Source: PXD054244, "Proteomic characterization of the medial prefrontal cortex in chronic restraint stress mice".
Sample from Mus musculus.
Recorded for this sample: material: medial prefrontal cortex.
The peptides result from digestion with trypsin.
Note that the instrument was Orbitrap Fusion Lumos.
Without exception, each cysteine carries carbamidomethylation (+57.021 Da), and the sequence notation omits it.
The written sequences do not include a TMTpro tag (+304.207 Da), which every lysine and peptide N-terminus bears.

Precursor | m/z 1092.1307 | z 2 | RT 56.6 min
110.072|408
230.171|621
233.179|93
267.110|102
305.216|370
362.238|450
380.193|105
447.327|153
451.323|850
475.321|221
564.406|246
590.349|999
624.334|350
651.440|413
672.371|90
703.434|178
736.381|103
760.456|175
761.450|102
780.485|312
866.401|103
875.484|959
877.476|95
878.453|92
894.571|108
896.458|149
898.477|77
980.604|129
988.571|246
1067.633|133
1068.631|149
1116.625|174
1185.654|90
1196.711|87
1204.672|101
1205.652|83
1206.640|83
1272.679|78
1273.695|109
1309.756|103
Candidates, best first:
* GIDLGDIQSSIESIK (99%)
Calculated monoisotopic mass: 2182.2342 Da; Precursor mass error: +5.8 ppm; Share of listed intensity explained: 67%; Source protein: Oxysterol-binding protein-related protein 8 (Osbpl8, B9EJ86); Species: Mus musculus; Measured neutral mass: 2182.247 Da
Explained peaks: {"tag ion": 305.22, "b1": 362.24, "a2": 447.33, "y1": 451.32, "b2": 475.32, "y2": 564.41, "b3": 590.35, "y3": 651.44, "b4": 703.43, "b5": 760.46, "y4": 780.49, "b6": 875.48, "y6": 980.60, "b7": 988.57, "y7": 1067.63, "y7 M+1": 1068.63, "b8": 1116.63, "b9-H2O": 1185.65, "b10-H2O": 1272.68}